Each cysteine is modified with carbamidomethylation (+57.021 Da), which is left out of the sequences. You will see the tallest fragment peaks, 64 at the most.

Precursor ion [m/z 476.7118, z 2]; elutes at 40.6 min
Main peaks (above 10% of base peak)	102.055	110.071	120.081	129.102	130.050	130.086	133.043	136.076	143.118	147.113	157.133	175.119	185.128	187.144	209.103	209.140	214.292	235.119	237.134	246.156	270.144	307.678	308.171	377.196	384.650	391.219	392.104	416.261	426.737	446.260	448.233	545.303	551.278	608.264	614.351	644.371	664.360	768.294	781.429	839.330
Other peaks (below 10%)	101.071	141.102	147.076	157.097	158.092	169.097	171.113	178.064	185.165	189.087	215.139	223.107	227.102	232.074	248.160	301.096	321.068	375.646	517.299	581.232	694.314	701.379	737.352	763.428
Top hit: IACCAMAR 0.99
Mods: only the fixed ones; Molecular formula: C36H65N13O11S3; Calculated mass: 951.4089 Da; Mass error: +0.2 ppm; Precursor neutral mass: 951.409 Da
Assigned peaks: y1 at 175.119 | y2 at 246.156 | y3 at 377.196 | y4 at 448.233 | y5 at 608.264 | y6 at 768.294 | y6++ at 384.650 | y7 at 839.330 | b2 at 185.128 | y1-NH3 at 158.092 | a2 at 157.133 | internal ACC at 392.104 | immonium C(cam) at 133.043

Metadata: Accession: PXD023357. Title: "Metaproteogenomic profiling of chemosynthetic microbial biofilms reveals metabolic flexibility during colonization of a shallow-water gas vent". Metaproteogenomic study of filamentous chemosynthetic microbial biofilms at a shallow-water CO2/H2S gas vent, comparing a young biofilm (grown 4 days on glass slides) with an established filament community on rocks. One sample of each stage was analysed by label-free metaproteomics, with metagenomes used for protein identification. Conditions of this sample: organism: microbial mat metagenome (Epsilon- and Gammaproteobacteria); material: filamentous microbial biofilm; setting: shallow-water marine gas vent, about 3 m depth; extract: total protein, Laemmli buffer and urea, in-gel trypsin digest; method: label-free nanoLC-MS/MS, C18, Q Exactive HF, data-dependent acquisition. Enzymatic digestion was performed using trypsin.